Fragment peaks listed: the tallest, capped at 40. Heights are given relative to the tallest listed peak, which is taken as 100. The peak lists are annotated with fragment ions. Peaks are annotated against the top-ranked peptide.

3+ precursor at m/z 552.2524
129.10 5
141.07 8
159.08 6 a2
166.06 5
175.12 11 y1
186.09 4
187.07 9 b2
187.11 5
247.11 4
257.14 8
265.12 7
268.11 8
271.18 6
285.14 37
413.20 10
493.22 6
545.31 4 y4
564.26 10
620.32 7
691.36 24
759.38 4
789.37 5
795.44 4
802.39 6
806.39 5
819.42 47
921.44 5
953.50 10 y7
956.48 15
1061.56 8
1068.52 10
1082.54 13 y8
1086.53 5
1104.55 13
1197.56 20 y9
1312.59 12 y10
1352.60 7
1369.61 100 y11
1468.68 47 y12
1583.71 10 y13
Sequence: ADVGDDEHRDELQR, very strong, 99%
Modifications: none
Molecular formula: C65H103N23O28
Theoretical neutral mass: 1653.7343 Da
Backbone bonds with an ion: 9 of 13
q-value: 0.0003
Order taken from the database: H8-D10, E11-Q13

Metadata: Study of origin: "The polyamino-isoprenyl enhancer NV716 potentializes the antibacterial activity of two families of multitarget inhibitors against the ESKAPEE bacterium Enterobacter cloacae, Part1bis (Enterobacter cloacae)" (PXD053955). The sample analysed here came from Enterobacter cloacae. Sample details: strain: ATCC 23355; material: cell lysate; extract: streptavidin enrichment of click-labelled proteins. The peptides come from proteins digested with trypsin. For these measurements the instrument was Q Exactive Plus. Charge deconvolution was applied to those fragments whose charge was readable.